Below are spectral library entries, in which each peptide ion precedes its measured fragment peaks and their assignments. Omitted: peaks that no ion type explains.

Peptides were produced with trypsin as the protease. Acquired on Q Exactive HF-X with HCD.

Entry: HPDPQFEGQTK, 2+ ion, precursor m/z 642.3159
110.073;100 [Imm-H] | 235.122;79 [b2] | 934.476;70 [y8] |
633.809;63 [prec-NH3 2+] | 332.141;55 [b3-H2O] | 633.308;55 [prec-H2O 2+] |
129.104;42 [y1-H2O] | 467.742;37 [y8 2+] | 350.149;26 [b3] |
1146.550;26 [y10] | 1049.503;23 [y9] | 147.115;23 [y1] |
213.089;20 [int PD] | 248.164;18 [y2] | 130.088;16 [y1-NH3] |
574.282;15 [y10 2+ M+1] | 573.785;15 [y10 2+] | 433.245;15 [y4] |
185.095;9 [int PD-CO] | 186.089;8 [int GQ] | 709.362;7 [y6] |
562.284;7 [y5]
Conf.: 99%